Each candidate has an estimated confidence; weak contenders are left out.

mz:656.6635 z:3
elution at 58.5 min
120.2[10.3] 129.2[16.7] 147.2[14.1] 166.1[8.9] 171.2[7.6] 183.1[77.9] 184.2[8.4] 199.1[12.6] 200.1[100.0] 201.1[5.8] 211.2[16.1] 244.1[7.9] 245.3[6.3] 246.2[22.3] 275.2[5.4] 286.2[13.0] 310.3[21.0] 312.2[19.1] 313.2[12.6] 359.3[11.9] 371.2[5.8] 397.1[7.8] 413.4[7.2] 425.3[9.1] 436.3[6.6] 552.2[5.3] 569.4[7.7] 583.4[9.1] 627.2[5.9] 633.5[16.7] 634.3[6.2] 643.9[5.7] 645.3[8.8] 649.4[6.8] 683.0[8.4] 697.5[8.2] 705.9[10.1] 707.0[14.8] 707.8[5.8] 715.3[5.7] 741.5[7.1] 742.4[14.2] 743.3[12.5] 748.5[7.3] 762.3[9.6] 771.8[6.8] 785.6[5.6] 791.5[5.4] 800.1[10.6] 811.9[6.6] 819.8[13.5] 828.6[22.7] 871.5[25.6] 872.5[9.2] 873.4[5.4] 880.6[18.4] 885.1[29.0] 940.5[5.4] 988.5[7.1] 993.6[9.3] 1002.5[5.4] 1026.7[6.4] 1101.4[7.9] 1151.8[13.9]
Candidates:
1) AQLGDAFNGTIHC(+57.02)SHIVK | almost certain
PTMs: carbamidomethylation on C13
Calculated monoisotopic mass: 1966.9683 Da
Explained intensity: 50%
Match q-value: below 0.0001
Measured neutral mass: 1966.969 Da
Stretches of unproven order: A1-Q2, G9-T10, H12-C13, S14-H15
Explained peaks: b2 200.1, b2-NH3 183.1, y16++ 885.1, y15++ 828.6, y2 246.2, y7 880.6, y1-H2O 129.2, y11++ 633.5, y12++ 707.0, y13++ 742.4, y1 147.2, y10 1151.8, y3 359.3, y14++ 800.1, F immonium 120.2, y8 993.6, y5 583.4

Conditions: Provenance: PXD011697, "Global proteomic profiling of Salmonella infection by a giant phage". Taxon: Salmonella phage SPN3US. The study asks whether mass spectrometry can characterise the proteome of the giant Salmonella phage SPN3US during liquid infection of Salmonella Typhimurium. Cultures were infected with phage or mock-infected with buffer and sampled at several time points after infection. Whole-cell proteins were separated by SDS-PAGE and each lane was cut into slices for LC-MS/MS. Peptides were generated by digestion with trypsin. Run on Orbitrap Fusion Lumos. Fragments were measured at unit resolution, so match them within 0.5 m/z.